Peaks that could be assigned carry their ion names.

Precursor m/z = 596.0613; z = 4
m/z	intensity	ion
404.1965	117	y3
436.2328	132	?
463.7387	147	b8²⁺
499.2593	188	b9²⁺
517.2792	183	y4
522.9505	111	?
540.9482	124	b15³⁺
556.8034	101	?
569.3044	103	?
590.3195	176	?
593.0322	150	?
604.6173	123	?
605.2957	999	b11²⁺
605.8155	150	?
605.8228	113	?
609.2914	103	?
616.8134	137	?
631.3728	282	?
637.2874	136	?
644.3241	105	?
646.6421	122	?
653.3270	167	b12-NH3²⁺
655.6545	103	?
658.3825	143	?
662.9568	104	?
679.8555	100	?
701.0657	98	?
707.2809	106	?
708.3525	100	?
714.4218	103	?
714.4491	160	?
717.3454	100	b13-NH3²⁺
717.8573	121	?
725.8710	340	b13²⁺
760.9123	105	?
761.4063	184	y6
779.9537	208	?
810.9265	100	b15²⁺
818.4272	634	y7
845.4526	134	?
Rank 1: RSDKPLDNAPDLQLGMLIC[Carbamidomethyl]PK
How sure: strong, 90%
Formula: C102H173N29O32S2; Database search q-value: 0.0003; Species: Candidatus Lokiarchaeum; Neutral mass: 2380.216 Da

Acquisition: Sample: Candidatus Lokiarchaeum ossiferum. Sample details: material: formaldehyde-crosslinked cell lysate; treatment: anti-Lokiactin antibody pull-down; extract: immunoprecipitation, on-bead digest. Protein digestion was performed with trypsin. The instrument was timsTOF HT.